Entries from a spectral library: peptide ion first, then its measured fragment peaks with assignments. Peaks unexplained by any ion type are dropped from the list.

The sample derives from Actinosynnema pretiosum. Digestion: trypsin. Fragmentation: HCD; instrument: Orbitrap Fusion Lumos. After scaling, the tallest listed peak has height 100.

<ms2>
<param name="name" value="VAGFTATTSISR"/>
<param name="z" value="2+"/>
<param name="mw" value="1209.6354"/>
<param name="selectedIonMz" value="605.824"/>
<productMz>120.080 143.118 171.112 173.092 175.119 177.102 205.097 228.134 231.112 245.124 249.123 262.150 288.132 306.144 375.234 462.268 563.313 664.361 717.388 735.398 818.435 836.446 983.509 1022.525 1040.535 1111.571</productMz>
<int>58.11 52.34 63.33 12.56 33.33 33.96 11.56 48.61 14.75 24.78 9.06 14.48 22.31 15.22 9.59 22.66 37.16 71.19 12.54 80.22 18.77 100.00 14.62 12.98 60.64 28.32</int>
<assignment>"F immonium" "a2" "b2" "int. TA" "y1" "int. GF-CO" "int. GF" "b3" "int. FT-H2O" "y2-NH3" "int. FT" "y2" "int. GFT-H2O" "int. GFT" "y3" "y4" "y5" "y6" "y7-H2O" "y7" "y8-H2O" "y8" "y9" "y10-H2O" "y10" "y11"</assignment>
</ms2>
Assignment confidence: confident

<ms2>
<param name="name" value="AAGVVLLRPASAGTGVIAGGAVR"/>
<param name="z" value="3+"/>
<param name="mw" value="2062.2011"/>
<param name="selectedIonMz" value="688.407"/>
<productMz>115.086 143.081 175.119 200.102 228.133 256.164 257.124 257.160 271.176 274.187 299.171 459.266 482.345 530.303 643.388 720.408 742.453 776.948 780.511 799.478 833.490 883.025 957.547 961.070 961.569 1283.702 1321.748</productMz>
<int>23.64 28.30 58.84 67.00 14.60 13.90 14.53 25.83 62.22 15.87 40.29 63.66 14.34 100.00 77.65 14.87 18.39 25.14 15.89 33.77 47.49 91.19 17.30 25.96 33.65 55.45 21.84</int>
<assignment>"a2" "b2" "y1" "b3" "int. AGV" "int. GVV" "int. AGGA" "y2-NH3" "a4" "y2" "b4" "y5" "int. VLLR" "y6" "y7" "y16²⁺" "y8" "y17²⁺" "b8" "y9" "y18²⁺" "y19²⁺" "y11" "y21²⁺" "y21²⁺+i" "y15" "b15"</assignment>
</ms2>
Assignment confidence: confident

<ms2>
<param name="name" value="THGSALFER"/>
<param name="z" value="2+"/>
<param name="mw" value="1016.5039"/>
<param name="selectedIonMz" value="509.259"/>
<productMz>110.071 112.087 120.080 158.092 167.092 175.119 195.087 198.087 211.119 216.097 221.103 239.113 249.122 277.117 287.134 304.162 329.180 434.202 451.228 564.318 635.351 722.381 761.392 779.403</productMz>
<int>61.28 6.12 14.81 11.07 43.82 56.98 53.32 28.74 10.69 15.69 11.32 44.97 10.31 12.16 13.24 6.70 10.29 18.76 9.23 7.26 9.58 18.77 8.28 100.00</int>
<assignment>"H immonium" "R-NH3 immonium" "F immonium" "y1-NH3" "int. HG-CO" "y1" "int. HG" "int. GSA-H2O" "a2" "int. GSA" "b2-H2O" "b2" "int. FE-CO" "int. FE" "y2-NH3" "y2" "int. GSAL" "y3-NH3" "y3" "y4" "y5" "y6" "y7-H2O" "y7"</assignment>
</ms2>
Assignment confidence: confident

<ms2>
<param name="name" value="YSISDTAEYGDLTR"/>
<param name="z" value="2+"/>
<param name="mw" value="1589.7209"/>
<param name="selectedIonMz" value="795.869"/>
<productMz>136.075 173.129 175.118 201.124 223.106 233.091 251.102 259.138 336.118 389.253 561.299 724.362 853.405 924.442 1025.485 1140.515 1209.548 1227.551</productMz>
<int>83.47 22.92 58.83 15.75 43.24 15.86 34.75 15.46 15.42 60.55 31.92 55.29 22.91 44.42 100.00 29.51 12.33 52.63</int>
<assignment>"Y immonium" "int. SI-CO" "y1" "int. SI" "a2" "b2-H2O" "b2" "y2-NH3" "int. YGD" "y3" "y5" "y6" "y7" "y8" "y9" "y10" "y11-H2O" "y11"</assignment>
</ms2>
Assignment confidence: confident

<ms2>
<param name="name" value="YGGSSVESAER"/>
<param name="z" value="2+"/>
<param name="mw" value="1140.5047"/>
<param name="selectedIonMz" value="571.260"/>
<productMz>102.054 136.075 158.092 173.092 175.118 183.076 193.096 201.087 221.091 278.113 287.135 462.230 573.263 591.271 690.340 777.371 864.405 921.425 978.446</productMz>
<int>9.26 100.00 7.53 16.25 41.44 13.48 11.14 28.20 30.95 12.74 8.11 41.96 7.53 41.98 20.95 31.27 14.99 28.18 67.79</int>
<assignment>"E immonium" "Y immonium" "y1-NH3" "int. AE-CO" "y1" "int. AE-H2O" "a2" "int. AE" "b2" "b3" "y2-NH3" "y4" "y5-H2O" "y5" "y6" "y7" "y8" "y9" "y10"</assignment>
</ms2>
Assignment confidence: confident